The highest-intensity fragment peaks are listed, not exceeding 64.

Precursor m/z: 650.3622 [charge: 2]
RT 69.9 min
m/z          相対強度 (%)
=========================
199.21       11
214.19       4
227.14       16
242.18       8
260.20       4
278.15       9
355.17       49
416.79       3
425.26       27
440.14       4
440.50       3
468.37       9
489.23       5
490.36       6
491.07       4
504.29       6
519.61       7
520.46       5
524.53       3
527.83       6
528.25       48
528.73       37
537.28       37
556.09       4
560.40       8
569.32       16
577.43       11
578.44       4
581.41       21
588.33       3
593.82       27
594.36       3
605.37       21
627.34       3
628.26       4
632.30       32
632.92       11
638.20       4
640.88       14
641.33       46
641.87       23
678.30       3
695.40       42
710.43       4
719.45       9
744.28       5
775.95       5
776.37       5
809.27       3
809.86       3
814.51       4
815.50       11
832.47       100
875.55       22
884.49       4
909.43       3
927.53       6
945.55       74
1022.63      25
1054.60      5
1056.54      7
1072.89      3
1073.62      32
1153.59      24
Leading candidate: LLQIHNGVFMK, 0.99
Molecular formula: C60H98N16O14S
Calculated mass: 1298.7169 Da
Mass error: -5.4 ppm
Intensity explained: 68%
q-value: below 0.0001
Protein match: 60S ribosomal protein L7 (AB1Y20_013660, A0AB34IG56)
Protein positions: 104-114
Protein's organism: Prymnesium parvum
Precursor neutral mass: 1298.710 Da
Stretches of unproven order: none
Marked peaks:
m/z 199.21: a2
m/z 227.14: b2
m/z 260.20: y2-H2O
m/z 278.15: y2
m/z 355.17: b3
m/z 416.79: y7^2
m/z 425.26: y3
m/z 440.50: a4
m/z 468.37: b4
m/z 537.28: y9^2
m/z 577.43: a5 or b10^2
m/z 581.41: y5
m/z 588.33: b5-NH3
m/z 593.82: y10^2
m/z 605.37: b5
m/z 641.33: parent-H2O^2
m/z 678.30: y6-NH3
m/z 695.40: y6
m/z 719.45: b6
m/z 776.37: b7
m/z 814.51: y7-H2O
m/z 815.50: y7-NH3
m/z 832.47: y7
m/z 875.55: b8
m/z 927.53: y8-H2O
m/z 945.55: y8
m/z 1022.63: b9
m/z 1056.54: y9-NH3
m/z 1073.62: y9
m/z 1153.59: b10

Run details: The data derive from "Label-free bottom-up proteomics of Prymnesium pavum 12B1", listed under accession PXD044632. Sample source (organism): Prymnesium parvum. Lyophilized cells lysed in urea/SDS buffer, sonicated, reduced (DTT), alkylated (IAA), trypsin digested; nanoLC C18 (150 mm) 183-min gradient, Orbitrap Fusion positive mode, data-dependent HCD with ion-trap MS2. Sample details: strain: 12B1; material: lyophilized cell pellet; extract: tryptic peptides (urea/SDS lysate). The protease used was trypsin. The peptide ions were fragmented by CID; the mass spectrometer was Orbitrap Fusion. Fragment m/z values are accurate only to about 0.5.